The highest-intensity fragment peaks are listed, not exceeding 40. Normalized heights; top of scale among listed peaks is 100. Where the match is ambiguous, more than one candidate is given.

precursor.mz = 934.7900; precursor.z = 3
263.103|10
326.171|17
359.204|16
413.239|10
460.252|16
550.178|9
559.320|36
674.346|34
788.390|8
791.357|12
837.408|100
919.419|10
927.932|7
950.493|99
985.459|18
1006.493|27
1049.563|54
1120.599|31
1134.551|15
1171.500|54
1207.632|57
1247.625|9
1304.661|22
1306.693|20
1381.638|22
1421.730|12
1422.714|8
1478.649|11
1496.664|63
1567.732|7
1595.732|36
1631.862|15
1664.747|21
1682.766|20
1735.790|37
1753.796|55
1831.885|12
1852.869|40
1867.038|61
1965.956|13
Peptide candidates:
#1 FDDGDKIQHDPLDVSAVIYDVTPSR (confidence 99%)
Modifications: none | Molecular formula: C123H188N32O43 | Theoretical neutral mass: 2801.3508 Da | Cleavages seen: 16 of 24 | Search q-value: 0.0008 | Protein match: Tudor domain-containing protein (NEMVEDRAFT_v1g247841, A7SWQ8) | Protein positions: 206-230 | Protein's organism: Nematostella vectensis | Neutral mass: 2801.348 Da
Fragment matches: y3 = 359.204; y4 = 460.252; y5 = 559.320; y6 = 674.346; y7 = 837.408; y8 = 950.493; y9 = 1049.563; y10 = 1120.599; y11 = 1207.632; y12 = 1306.693; y13 = 1421.730; y15 = 1631.862; b2 = 263.103; b5 = 550.178; b7 = 791.357; b8 = 919.419; b10 = 1171.500; b12 = 1381.638; b13 = 1496.664; b14 = 1595.732; b15 = 1682.766; b16 = 1753.796; b17 = 1852.869; b18 = 1965.956; b13-H2O = 1478.649; b15-H2O = 1664.747; b16-H2O = 1735.790; a14 = 1567.732; DPL internal = 326.171

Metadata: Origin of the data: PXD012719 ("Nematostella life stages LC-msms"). The sample under study is from Nematostella vectensis. Digestion of the proteins employed trypsin. The instrument was Q Exactive. The peak lists were processed by MaxQuant, which moves fragments of known charge to their 1+ m/z.